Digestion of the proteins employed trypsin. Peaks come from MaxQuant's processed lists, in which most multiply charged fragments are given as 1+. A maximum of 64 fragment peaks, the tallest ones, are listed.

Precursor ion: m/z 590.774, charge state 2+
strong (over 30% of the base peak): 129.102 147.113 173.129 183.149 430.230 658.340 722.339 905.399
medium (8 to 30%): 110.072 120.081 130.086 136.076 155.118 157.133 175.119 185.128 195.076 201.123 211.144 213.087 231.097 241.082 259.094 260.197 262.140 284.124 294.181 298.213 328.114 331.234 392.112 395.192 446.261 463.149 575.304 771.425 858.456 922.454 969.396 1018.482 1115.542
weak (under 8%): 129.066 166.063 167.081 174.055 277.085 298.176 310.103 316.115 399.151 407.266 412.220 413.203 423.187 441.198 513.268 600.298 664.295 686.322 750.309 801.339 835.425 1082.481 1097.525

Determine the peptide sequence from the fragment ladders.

The precursor ion at m/z 590.774 carries charge 2+, so its neutral mass is 1179.533 Da.

We read the y series from the C-terminus, starting from water plus a proton (19.018):
y1 147.113: +128.095 = K
y2 260.197: +113.084 = L/I
y3 331.234: +71.037 = A
y4 446.261: +115.027 = D
y5 575.304: +129.043 = E
y6 722.339: +147.035 = M(+15.99)
y7 835.425: +113.086 = L/I
y8 922.454: +87.029 = S
Last y ion to whole peptide (MH+): 258.09 = maybe E + E

So far the sequence reads [258.09 Da]SLM(ox)EDALK, with masses in place of the unread parts. L stands for leucine or isoleucine, which have the same mass.

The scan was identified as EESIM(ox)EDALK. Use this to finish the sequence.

EE weighs 258.085, for the gap of 258.09.
Total: 1179.533 Da calculated, 1179.533 Da from the precursor.

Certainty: 0.99
Ions assigned: 147.113: y1 | 260.197: y2 | 331.234: y3 | 446.261: y4 | 575.304: y5 | 722.339: y6 | 835.425: y7 | 922.454: y8 | 259.094: b2 | 129.102: y1-18 | 130.086: y1-17 | 658.340: y6-64 | 771.425: y7-64 | 858.456: y8-64 | 241.082: b2-18 | 328.114: b3-18 | 441.198: b4-18 | 231.097: a2 | 316.115: int EDA | 392.112: int M(ox)ED | 463.149: int M(ox)EDA